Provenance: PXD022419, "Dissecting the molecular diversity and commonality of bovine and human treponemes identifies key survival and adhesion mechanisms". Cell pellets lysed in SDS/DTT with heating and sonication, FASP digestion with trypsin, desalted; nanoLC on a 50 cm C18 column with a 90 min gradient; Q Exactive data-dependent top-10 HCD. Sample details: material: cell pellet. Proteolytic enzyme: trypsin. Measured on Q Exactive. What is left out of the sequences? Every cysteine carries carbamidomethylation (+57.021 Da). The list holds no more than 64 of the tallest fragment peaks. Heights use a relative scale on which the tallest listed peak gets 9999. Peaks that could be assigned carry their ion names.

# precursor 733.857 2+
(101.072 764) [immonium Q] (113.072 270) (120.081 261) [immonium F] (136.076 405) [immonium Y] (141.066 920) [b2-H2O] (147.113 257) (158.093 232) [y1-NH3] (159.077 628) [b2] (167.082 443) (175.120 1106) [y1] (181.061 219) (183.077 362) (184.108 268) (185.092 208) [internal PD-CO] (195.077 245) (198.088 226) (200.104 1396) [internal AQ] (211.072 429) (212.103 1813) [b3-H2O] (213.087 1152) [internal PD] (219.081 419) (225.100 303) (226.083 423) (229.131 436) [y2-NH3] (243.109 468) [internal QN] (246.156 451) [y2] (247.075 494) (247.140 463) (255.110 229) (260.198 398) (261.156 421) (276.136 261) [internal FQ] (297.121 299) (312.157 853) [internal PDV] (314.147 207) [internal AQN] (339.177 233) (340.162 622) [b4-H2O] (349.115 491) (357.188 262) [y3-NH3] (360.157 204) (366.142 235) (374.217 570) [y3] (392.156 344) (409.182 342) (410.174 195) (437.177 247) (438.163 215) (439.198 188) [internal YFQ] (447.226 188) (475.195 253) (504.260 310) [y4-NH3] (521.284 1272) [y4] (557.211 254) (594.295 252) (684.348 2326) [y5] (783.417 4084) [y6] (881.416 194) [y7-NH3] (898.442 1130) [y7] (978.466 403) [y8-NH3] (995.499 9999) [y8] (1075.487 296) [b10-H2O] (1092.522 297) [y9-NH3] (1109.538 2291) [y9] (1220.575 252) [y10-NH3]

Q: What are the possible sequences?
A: GTAQNPDVYFQAR (99%)

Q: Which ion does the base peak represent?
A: The signal at m/z 995.499 is annotated y8: the last 8 residues (PDVYFQAR), charge 1+.

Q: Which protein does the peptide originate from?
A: Pyruvate:ferredoxin (Flavodoxin) oxidoreductase (HMPREF9195_00206, A0AA87NRN2, Treponema medium), residues 218 to 230.